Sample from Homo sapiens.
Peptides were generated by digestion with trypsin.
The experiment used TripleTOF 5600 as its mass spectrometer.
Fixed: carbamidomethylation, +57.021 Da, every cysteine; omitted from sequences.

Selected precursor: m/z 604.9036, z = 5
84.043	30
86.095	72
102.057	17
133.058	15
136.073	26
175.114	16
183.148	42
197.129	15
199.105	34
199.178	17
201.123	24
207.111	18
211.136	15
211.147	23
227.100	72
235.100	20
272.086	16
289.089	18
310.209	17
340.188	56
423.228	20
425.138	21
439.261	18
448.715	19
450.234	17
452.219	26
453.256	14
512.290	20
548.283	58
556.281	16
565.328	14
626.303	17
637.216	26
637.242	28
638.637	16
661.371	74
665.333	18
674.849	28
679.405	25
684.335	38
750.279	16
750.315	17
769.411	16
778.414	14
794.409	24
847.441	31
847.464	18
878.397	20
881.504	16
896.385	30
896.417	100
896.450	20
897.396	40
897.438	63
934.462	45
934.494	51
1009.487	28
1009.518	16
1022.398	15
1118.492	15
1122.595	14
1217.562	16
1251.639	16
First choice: YASICQQNGIVPIVEPEILPDGDHDLK (0.90)
Molecular formula: C133H210N34O44S | Theoretical neutral mass: 3019.4961 Da | Share of listed intensity explained: 32% | Bonds covered: 7 of 26 | Neutral mass: 3019.482 Da
Peak labels:
896.417 → y_8
86.095 → imm. L/I
340.188 → internal PEI
934.494 → y_17-H2O++
684.335 → y_6
674.849 → y_12++
512.290 → y_4
878.397 → y_8-H2O
448.715 → y_8++
439.261 → internal PIVE
207.111 → a_2
102.057 → imm. E
450.234 → y_12+++
1217.562 → b_11-NH3
1251.639 → y_11
1009.518 → y_9
1118.492 → b_10-NH3
1122.595 → y_10